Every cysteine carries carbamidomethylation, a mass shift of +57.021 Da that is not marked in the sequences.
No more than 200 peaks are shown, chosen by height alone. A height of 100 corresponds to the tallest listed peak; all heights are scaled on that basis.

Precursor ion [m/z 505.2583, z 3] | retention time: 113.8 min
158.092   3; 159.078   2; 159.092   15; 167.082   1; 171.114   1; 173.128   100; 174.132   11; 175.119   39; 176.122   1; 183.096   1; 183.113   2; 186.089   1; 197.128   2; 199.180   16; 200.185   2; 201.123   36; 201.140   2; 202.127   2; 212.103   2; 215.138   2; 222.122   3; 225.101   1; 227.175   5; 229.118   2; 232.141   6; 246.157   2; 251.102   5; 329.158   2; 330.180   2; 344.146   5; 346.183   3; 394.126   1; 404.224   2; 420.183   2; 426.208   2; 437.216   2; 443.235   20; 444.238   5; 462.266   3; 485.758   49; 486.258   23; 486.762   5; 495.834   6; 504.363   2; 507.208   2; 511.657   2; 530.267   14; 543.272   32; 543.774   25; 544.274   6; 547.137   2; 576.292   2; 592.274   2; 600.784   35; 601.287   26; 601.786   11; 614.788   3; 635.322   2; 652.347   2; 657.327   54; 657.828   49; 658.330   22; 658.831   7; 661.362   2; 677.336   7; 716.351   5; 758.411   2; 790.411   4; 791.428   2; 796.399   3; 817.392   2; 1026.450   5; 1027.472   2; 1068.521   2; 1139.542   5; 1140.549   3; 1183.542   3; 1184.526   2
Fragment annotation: 175.119 (y1 +R), 437.216 (y3 +FD), 404.224 (y6^2 +LTR), 485.758 (y7^2 +Y), 543.272 (y8^2 +D), 600.784 (y9^2 +D), 657.327 (y10^2 +I), 201.123 (b2 +SL), 158.092 (y1-17), 420.183 (y3-17), 576.292 (y4-17), 677.336 (y5-17), 1183.542 (y9-17), 592.274 (y9-17^2), 183.113 (b2-18), 173.128 (a2), 197.128 (internal-LT-18), 199.180 (internal-LI-28), 215.138 (internal-LT), 227.175 (internal-LI), 229.118 (internal-ID), 344.146 (internal-IDD), 394.126 (internal-DDY), 507.208 (internal-IDDY), 174.132 (a2 isotope), 176.122 (y1 isotope), 200.185 (internal-LI-28 isotope), 202.127 (b2 isotope), 486.258 (y7^2 isotope), 486.762 (y7^2 2nd isotope), 543.774 (y8^2 isotope), 544.274 (y8^2 2nd isotope), 601.287 (y9^2 isotope), 601.786 (y9^2 2nd isotope), 657.828 (y10^2 isotope), 658.330 (y10^2 2nd isotope), 658.831 (y10^2 3rd isotope)
Shortlist:
* SLIDDYLTRFDR | confident, 99%
Precursor mass error: -2.8 ppm
Explained intensity: 80%
Bond coverage: 7 of 11
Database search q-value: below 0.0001
Neutral mass: 1512.753 Da
Stretches of unproven order: S1-L2, L7-R9, F10-D11

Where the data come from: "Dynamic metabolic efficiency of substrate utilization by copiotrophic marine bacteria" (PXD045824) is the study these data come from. The study's record names Alteromonas macleodii and Ruegeria pomeroyi DSS-3. Experimental condition: strain: DSS-3; material: cells; medium: acetate. Protease: trypsin. MS instrument: Orbitrap Fusion.